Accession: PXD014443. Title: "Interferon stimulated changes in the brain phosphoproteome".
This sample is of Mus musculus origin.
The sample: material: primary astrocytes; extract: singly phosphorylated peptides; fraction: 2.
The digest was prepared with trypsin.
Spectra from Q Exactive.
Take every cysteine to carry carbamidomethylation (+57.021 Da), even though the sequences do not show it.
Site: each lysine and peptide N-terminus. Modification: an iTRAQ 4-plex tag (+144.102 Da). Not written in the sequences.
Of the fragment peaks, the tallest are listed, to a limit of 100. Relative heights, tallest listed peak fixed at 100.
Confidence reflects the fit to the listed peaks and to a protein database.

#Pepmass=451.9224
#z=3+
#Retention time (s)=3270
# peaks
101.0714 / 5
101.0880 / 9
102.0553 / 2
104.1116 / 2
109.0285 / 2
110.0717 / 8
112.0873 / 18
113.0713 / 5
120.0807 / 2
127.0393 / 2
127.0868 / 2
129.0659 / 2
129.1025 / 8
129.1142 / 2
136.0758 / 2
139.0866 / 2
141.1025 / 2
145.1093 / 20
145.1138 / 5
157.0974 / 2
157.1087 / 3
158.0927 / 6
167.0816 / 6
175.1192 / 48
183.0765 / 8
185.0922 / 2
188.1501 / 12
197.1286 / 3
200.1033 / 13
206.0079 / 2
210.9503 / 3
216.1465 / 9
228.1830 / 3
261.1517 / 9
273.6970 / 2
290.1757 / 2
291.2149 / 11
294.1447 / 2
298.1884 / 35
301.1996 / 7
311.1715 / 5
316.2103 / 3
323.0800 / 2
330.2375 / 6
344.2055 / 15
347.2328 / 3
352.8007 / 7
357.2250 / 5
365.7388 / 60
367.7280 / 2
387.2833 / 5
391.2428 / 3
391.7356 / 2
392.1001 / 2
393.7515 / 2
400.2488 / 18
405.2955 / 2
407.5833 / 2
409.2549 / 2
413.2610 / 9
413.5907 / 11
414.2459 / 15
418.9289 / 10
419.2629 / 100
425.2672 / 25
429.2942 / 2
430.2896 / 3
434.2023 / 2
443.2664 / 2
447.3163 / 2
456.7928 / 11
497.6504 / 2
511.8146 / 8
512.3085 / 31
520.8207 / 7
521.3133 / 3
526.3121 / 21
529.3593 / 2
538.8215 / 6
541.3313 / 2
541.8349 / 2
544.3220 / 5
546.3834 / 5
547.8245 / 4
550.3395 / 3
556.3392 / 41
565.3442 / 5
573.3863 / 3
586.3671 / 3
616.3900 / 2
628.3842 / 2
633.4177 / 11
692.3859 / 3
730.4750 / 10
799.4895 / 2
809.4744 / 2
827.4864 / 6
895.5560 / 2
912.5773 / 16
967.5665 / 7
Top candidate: AQLS[Phospho]PSVKR
Match confidence: 0.99
Modified residues: phosphorylation on S4
Formula: C50[13C]6H101N16[15N]2O18P
Calculated mass: 1352.7421 Da
Error: +2.4 ppm
Matched intensity: 52%
Cleavages seen: 7 of 8
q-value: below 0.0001
Organism: Mus musculus
Precursor neutral mass: 1352.745 Da
Interpreted peaks: prec-H3PO4+++ 419.2629, y5++ 365.7388, y1 175.1192, b4-H3PO4 526.3121, cleaved tag 145.1093, y6-H3PO4++ 400.2488, immonium R-NH3 112.0873, y7-H3PO4 912.5773, b2 344.2055, a1 188.1501, y4 633.4177, y7-H3PO4++ 456.7928, y5 730.4750, b1 216.1465, y8-H3PO4++ 520.8207, internal-PS-H2O 167.0816, y1-NH3 158.0927, y5-NH3++ 357.2250, immonium Q 101.0714, y3 546.3834, y1-H2O 157.1087, y2-NH3 430.2896, a2 316.2103, y3-NH3 529.3593, y4-NH3 616.3900, internal-PS 185.0922, a3 429.2942, internal-PS-CO 157.0974, y2 447.3163, b8-H3PO4++ isotope 541.8349, y6-H3PO4 799.4895, b8-H3PO4++ 541.3313, y3++ 273.6970, immonium R 129.1142